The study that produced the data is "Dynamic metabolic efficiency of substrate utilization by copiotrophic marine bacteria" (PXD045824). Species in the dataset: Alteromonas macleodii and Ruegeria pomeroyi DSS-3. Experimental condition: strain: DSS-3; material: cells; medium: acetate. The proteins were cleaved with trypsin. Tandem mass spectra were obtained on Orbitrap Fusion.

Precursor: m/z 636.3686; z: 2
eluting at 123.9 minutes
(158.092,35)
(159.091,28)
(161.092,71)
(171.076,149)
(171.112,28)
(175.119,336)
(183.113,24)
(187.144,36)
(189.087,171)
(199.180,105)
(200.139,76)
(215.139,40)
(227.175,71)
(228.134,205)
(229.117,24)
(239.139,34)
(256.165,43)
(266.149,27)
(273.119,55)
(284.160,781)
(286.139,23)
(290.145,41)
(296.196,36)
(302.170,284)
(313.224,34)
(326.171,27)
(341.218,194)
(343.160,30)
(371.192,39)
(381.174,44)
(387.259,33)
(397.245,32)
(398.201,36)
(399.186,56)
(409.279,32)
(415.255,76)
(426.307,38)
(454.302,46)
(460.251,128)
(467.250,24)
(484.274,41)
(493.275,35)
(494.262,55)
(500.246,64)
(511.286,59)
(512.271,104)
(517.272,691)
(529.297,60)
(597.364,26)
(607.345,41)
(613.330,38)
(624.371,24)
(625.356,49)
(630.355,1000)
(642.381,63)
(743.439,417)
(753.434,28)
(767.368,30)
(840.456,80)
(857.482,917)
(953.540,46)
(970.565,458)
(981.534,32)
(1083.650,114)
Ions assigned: y(6) at 630.355 | y(8) at 857.482 | b(3)-H2O at 284.160 | y(5) at 517.272 | y(9) at 970.565 | y(7) at 743.439 | y(1) at 175.119 | b(3) at 302.170 | int. LN at 228.134 | int. LLN at 341.218 | b(2) at 189.087 | b(2)-H2O at 171.076 | y(4) at 460.251 | y(10) at 1083.650 | int. LL-CO at 199.180 | b(5)-NH3 at 512.271 | y(8)-NH3 at 840.456 | b(4) at 415.255 | int. LN-CO at 200.139 | int. LL at 227.175 | a(2) at 161.092 | y(5)-NH3 at 500.246 | b(6) at 642.381 | b(5) at 529.297 | b(5)-H2O at 511.286 | y(2)-NH3 at 273.119 | b(6)-NH3 at 625.356 | int. LLNI at 454.302 | y(9)-NH3 at 953.540 | y(2) at 290.145 | int. TL at 215.139 | y(6)-NH3 at 613.330 | int. TL-CO at 187.144 | y(1)-NH3 at 158.092 | a(4) at 387.259 | b(4)-H2O at 397.245 | int. GGLD at 343.160 | int. IG at 171.112 | b(6)-H2O at 624.371 | int. LD at 229.117 | int. GLD at 286.139
Matches:
1) STLLNIIGGLDR 99%
PTMs: none | Molecular formula: C55H98N16O18 | Mass error: -1.5 ppm | Share of listed intensity explained: 90% | Bonds covered: 9 of 11 | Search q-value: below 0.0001 | Protein: ABC transporter, ATP-binding protein (SPO1495, Q5LTB9) | Protein positions: 49-60 | Protein's organism: Ruegeria pomeroyi